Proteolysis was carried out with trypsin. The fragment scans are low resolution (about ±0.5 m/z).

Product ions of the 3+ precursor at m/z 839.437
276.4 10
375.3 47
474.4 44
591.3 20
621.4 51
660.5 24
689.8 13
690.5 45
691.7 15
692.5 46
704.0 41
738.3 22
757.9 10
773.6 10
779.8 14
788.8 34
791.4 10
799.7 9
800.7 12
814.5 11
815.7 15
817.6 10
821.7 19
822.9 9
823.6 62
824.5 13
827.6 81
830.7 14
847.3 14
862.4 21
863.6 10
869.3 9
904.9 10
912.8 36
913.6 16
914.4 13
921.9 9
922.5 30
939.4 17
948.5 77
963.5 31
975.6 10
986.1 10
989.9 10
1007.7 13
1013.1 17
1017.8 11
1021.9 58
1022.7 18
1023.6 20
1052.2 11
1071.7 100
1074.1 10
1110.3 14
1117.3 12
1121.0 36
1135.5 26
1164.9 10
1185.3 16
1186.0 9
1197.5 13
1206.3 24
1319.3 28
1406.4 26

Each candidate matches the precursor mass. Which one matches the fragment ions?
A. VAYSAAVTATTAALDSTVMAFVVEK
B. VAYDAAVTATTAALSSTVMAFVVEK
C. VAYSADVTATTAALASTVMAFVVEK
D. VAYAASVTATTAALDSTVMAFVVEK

(B)
Looking at matched b and y ions, we get 12 for A, 21 for B, 12 for C and 11 for D.

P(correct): 0.99
Peak identities: 276.4 is y2, 375.3 is y3, 474.4 is y4, 591.3 is b6, 621.4 is y5, 660.5 is b14++, 690.5 is b7, 692.5 is y6, 704.0 is b15++, 791.4 is b8, 823.6 is y7, 824.5 is y7 M+1, 847.3 is b18++, 862.4 is b9, 912.8 is b19++, 922.5 is y8, 948.5 is b20++, 963.5 is b10 or y19++, 1013.1 is b21-H2O++, 1021.9 is b21++, 1023.6 is y9, 1071.7 is b22++, 1121.0 is b23++, 1135.5 is b12, 1186.0 is b24++, 1197.5 is y11